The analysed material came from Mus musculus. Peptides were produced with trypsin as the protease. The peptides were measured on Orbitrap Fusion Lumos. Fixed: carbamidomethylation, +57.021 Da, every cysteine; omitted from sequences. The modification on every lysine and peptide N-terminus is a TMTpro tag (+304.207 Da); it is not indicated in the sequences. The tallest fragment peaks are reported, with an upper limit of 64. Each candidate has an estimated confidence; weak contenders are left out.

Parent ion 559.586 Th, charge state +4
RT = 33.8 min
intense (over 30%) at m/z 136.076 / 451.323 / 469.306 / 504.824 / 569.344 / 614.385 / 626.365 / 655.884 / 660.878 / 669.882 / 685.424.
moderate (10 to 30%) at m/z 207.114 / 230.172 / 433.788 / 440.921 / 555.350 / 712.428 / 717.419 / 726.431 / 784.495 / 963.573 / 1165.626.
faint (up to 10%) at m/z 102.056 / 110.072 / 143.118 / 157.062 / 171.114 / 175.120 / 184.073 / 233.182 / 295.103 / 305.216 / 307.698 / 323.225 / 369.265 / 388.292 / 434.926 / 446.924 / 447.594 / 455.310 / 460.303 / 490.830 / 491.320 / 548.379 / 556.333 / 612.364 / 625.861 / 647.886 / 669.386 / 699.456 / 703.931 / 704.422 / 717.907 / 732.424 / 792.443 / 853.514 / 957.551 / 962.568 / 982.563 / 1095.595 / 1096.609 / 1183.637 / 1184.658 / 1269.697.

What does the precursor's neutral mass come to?
From (m/z − 1.00728) × 4 we get 2234.315 Da.

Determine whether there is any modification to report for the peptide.
None.

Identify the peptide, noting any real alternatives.
  KEAAENSLVAYK (prob. 99%)

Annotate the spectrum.
immonium E at 102.056, immonium Y at 136.076, internal VA-CO at 143.118, internal VA at 171.114, tag ion at 305.216, y2(2+) at 307.698, b1(2+) at 369.265, b2(2+) at 433.788, y1 at 451.323, b3-H2O(2+) at 460.303, b3(2+) at 469.306, b4(2+) at 504.824, b5(2+) at 569.344, y2 at 614.385, b6(2+) at 626.365, b7-H2O(2+) at 660.878, b7(2+) at 669.882, y3 at 685.424, b8-H2O(2+) at 717.419, b8-NH3(2+) at 717.907, b8(2+) at 726.431, y4 at 784.495